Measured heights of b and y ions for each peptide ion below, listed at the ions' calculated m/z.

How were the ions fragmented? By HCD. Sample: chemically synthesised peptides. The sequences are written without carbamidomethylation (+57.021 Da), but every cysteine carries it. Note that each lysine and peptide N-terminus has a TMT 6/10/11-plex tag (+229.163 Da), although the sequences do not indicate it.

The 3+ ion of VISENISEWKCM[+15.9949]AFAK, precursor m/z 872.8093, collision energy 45
[329.239] 100.0 (b(1));
[376.276] 58.0 (y(1));
[442.323] 41.0 (b(2));
[447.313] 25.0 (y(2));
[529.355] 19.0 (b(3));
[594.381] 18.0 (y(3));
[658.397] 30.0 (b(4));
[665.418] 14.0 (y(4));
[772.440] 52.0 (b(5));
[822.972] 4.0 (b(10)^2+);
[885.524] 13.0 (b(6));
[972.556] 10.0 (b(7));
[1085.557] 2.0 (b(14)^2+);
[1101.599] 15.0 (b(8));
[1287.678] 4.0 (b(9))

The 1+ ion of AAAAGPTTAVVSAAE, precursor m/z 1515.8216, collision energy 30
[301.207] 16.0 (b(1));
[372.244] 31.0 (b(2));
[443.282] 52.0 (b(3));
[514.319] 70.0 (b(4));
[571.340] 55.0 (b(5));
[668.393] 3.0 (b(6));
[769.441] 26.0 (b(7));
[870.488] 42.0 (b(8));
[941.525] 78.0 (b(9));
[945.489] 2.0 (y(10));
[1002.510] 4.0 (y(11));
[1040.594] 100.0 (b(10));
[1139.662] 63.0 (b(11));
[1226.694] 25.0 (b(12));
[1297.731] 13.0 (b(13));
[1368.768] 13.0 (b(14))

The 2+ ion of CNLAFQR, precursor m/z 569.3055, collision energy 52
[175.119] 56.0 (y(1));
[303.178] 6.0 (y(2));
[390.201] 43.0 (b(1));
[450.246] 5.0 (y(3));
[504.244] 100.0 (b(2));
[521.283] 4.0 (y(4));
[617.328] 31.0 (b(3));
[634.367] 1.0 (y(5));
[688.365] 12.0 (b(4));
[748.410] 1.0 (y(6))

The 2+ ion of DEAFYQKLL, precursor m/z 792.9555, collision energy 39
[345.197] 81.0 (b(1));
[474.240] 90.0 (b(2));
[545.277] 94.0 (b(3));
[602.444] 42.0 (y(3));
[670.866] 72.0 (b(7)^2+);
[692.345] 100.0 (b(4));
[727.408] 20.0 (b(8)^2+);
[730.502] 28.0 (y(4));
[855.409] 52.0 (b(5));
[893.566] 28.0 (y(5));
[983.467] 41.0 (b(6));
[1040.634] 14.0 (y(6));
[1111.671] 12.0 (y(7));
[1240.714] 9.0 (y(8))

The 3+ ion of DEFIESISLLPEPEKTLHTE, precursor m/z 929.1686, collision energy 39
[148.060] 3.0 (y(1));
[249.108] 5.0 (y(2));
[345.197] 18.0 (b(1));
[386.167] 15.0 (y(3));
[474.240] 32.0 (b(2));
[592.330] 16.0 (y(8)^2+);
[600.299] 3.0 (y(5));
[621.308] 100.0 (b(3));
[705.377] 9.0 (y(10)^2+);
[734.392] 96.0 (b(4));
[863.435] 99.0 (b(5));
[950.467] 77.0 (b(6));
[957.557] 8.0 (y(6));
[1063.551] 16.0 (b(7));
[1086.599] 3.0 (y(7));
[1150.583] 34.0 (b(8));
[1183.652] 32.0 (y(8));
[1263.667] 5.0 (b(9));
[1376.751] 3.0 (b(10));
[1409.747] 28.0 (y(10))

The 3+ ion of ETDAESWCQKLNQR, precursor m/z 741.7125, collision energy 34
[175.119] 55.0 (y(1));
[303.178] 15.0 (y(2));
[359.213] 42.0 (b(1));
[417.220] 19.0 (y(3));
[444.285] 6.0 (y(5)^2+);
[460.260] 13.0 (b(2));
[508.314] 9.0 (y(6)^2+);
[530.305] 20.0 (y(4));
[575.287] 100.0 (b(3));
[588.329] 16.0 (y(7)^2+);
[646.325] 29.0 (b(4));
[681.369] 13.0 (y(8)^2+);
[724.885] 57.0 (y(9)^2+);
[775.367] 45.0 (b(5));
[789.406] 5.0 (y(10)^2+);
[824.925] 81.0 (y(11)^2+);
[847.416] 31.0 (b(10)^2+);
[862.399] 35.0 (b(6));
[882.438] 10.0 (y(12)^2+);
[887.562] 7.0 (y(5));
[903.958] 12.0 (b(11)^2+);
[932.962] 27.0 (y(13)^2+);
[960.980] 14.0 (b(12)^2+);
[1015.621] 6.0 (y(6));
[1025.009] 31.0 (b(13)^2+);
[1048.479] 10.0 (b(7));
[1175.652] 9.0 (y(7));
[1208.509] 4.0 (b(8));
[1336.568] 3.0 (b(9));
[1448.763] 3.0 (y(9))

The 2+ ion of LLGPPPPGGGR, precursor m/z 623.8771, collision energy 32
[175.119] 14.0 (y(1));
[232.140] 1.0 (y(2));
[289.162] 2.0 (y(3));
[319.174] 2.0 (y(7)^2+);
[343.254] 97.0 (b(1));
[346.183] 2.0 (y(4));
[367.701] 5.0 (y(8)^2+);
[443.236] 7.0 (y(5));
[456.338] 72.0 (b(2));
[513.360] 96.0 (b(3));
[540.289] 12.0 (y(6));
[610.413] 21.0 (b(4));
[637.342] 21.0 (y(7));
[707.465] 3.0 (b(5));
[734.394] 75.0 (y(8));
[791.416] 100.0 (y(9));
[904.500] 88.0 (y(10));
[958.592] 3.0 (b(8));
[1015.614] 3.0 (b(9));
[1072.635] 8.0 (b(10))

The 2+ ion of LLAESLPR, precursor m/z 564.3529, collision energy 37
[175.119] 31.6 (y(1));
[272.172] 36.8 (y(2));
[343.254] 60.0 (b(1));
[385.256] 7.4 (y(3));
[456.338] 37.9 (b(2));
[472.288] 65.3 (y(4));
[527.375] 35.8 (b(3));
[601.330] 8.4 (y(5));
[656.418] 74.8 (b(4));
[672.367] 29.5 (y(6));
[743.450] 100.0 (b(5));
[785.452] 61.0 (y(7));
[856.534] 32.6 (b(6))

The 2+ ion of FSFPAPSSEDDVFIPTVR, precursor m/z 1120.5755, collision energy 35
[175.119] 24.0 (y(1));
[274.187] 4.0 (y(2));
[375.235] 2.0 (y(3));
[377.239] 54.0 (b(1));
[464.271] 100.0 (b(2));
[472.288] 58.0 (y(4));
[585.372] 11.0 (y(5));
[611.339] 95.0 (b(3));
[708.392] 14.0 (b(4));
[731.365] 4.0 (y(13)^2+);
[732.440] 14.0 (y(6));
[779.429] 59.0 (b(5));
[815.410] 2.0 (y(15)^2+);
[831.509] 82.0 (y(7));
[888.944] 2.0 (y(16)^2+);
[946.536] 50.0 (y(8));
[963.514] 6.0 (b(7));
[1050.546] 3.0 (b(8));
[1061.563] 14.0 (y(9));
[1179.588] 4.0 (b(9));
[1190.605] 5.0 (y(10));
[1277.637] 8.0 (y(11));
[1294.615] 11.0 (b(10));
[1364.669] 9.0 (y(12));
[1409.642] 29.0 (b(11));
[1461.722] 54.0 (y(13));
[1508.711] 9.0 (b(12));
[1532.759] 14.0 (y(14));
[1629.812] 98.0 (y(15));
[1655.779] 11.0 (b(13));
[1768.863] 8.0 (b(14));
[1776.880] 11.0 (y(16));
[1863.912] 19.0 (y(17))

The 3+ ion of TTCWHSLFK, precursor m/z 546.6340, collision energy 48
[331.218] 37.0 (b(1));
[376.276] 88.0 (y(1));
[432.266] 61.0 (b(2));
[458.221] 6.0 (b(5)^2+);
[501.737] 6.0 (b(6)^2+);
[523.344] 55.0 (y(2));
[592.296] 100.0 (b(3));
[636.428] 21.0 (y(3));
[723.460] 28.0 (y(4));
[778.376] 21.0 (b(4));
[860.519] 3.0 (y(5))

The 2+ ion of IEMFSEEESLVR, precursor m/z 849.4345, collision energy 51
[175.119] 87.0 (y(1));
[274.187] 11.0 (y(2));
[343.254] 48.0 (b(1));
[387.271] 6.0 (y(3));
[472.297] 100.0 (b(2));
[474.303] 16.0 (y(4));
[603.346] 60.0 (y(5));
[732.389] 4.0 (y(6));
[750.406] 22.0 (b(4));
[837.438] 14.0 (b(5));
[948.463] 5.0 (y(8));
[966.480] 11.0 (b(6));
[1095.532] 4.0 (y(9))